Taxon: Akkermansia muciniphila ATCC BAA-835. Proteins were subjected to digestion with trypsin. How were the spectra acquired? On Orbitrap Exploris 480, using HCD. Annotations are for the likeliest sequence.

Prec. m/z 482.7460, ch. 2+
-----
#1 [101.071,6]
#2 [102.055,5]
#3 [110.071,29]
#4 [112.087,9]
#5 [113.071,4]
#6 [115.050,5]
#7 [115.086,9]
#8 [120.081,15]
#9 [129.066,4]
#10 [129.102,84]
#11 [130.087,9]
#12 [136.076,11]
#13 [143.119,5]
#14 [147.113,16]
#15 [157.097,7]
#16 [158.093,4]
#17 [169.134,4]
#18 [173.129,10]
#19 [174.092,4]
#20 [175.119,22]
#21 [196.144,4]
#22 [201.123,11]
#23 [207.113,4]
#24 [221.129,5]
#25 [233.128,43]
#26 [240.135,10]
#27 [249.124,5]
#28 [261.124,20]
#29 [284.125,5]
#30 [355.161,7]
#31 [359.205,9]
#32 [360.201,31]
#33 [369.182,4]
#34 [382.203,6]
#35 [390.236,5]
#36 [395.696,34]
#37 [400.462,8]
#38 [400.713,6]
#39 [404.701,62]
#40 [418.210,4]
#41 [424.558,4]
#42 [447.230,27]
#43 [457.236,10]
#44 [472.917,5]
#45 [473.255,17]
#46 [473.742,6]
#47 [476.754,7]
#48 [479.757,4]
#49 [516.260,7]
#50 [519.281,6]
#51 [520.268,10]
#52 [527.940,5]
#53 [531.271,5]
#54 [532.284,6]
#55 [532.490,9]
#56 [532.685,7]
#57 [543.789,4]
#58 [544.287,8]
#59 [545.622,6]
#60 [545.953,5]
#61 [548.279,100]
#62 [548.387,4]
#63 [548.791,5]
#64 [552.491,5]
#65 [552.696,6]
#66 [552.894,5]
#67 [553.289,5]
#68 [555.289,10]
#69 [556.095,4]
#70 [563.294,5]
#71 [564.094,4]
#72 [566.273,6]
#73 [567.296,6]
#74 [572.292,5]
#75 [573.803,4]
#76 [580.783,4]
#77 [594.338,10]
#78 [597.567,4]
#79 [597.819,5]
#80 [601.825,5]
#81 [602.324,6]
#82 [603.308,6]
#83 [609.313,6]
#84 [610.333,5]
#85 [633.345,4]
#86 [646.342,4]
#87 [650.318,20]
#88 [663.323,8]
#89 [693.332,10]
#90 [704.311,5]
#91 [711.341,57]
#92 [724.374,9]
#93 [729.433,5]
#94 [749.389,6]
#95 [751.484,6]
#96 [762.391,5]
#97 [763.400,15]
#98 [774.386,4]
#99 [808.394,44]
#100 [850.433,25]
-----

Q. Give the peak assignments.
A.
- y1 +R, 175.119
- y5, 447.230
- y6 +T, 548.279
- y7 +Y, 711.341
- y8 +P, 808.394
- y8++, 404.701
- b2 +GV, 157.097
- y1-NH3, 158.093
- y7-H2O, 693.332
- y8-H2O++, 395.696
- a2, 129.102
- prec-H2O++, 473.742
- internal-GA-CO, 101.071
- internal-GA, 129.066
- internal-PY-CO, 233.128
- internal-PY, 261.124
- imm. R-NH3, 112.087
- imm. Y, 136.076

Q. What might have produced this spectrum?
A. GVPYTGAGSR
Certainty: 99%
Runners-up: n/a
Probably mixed in: ISIMEKDK, 2+, precursor 482.26. Ions: y1 147.113, b2 201.123, y3 390.236, y4 519.281, y5 650.318, y6 763.400, y7 850.433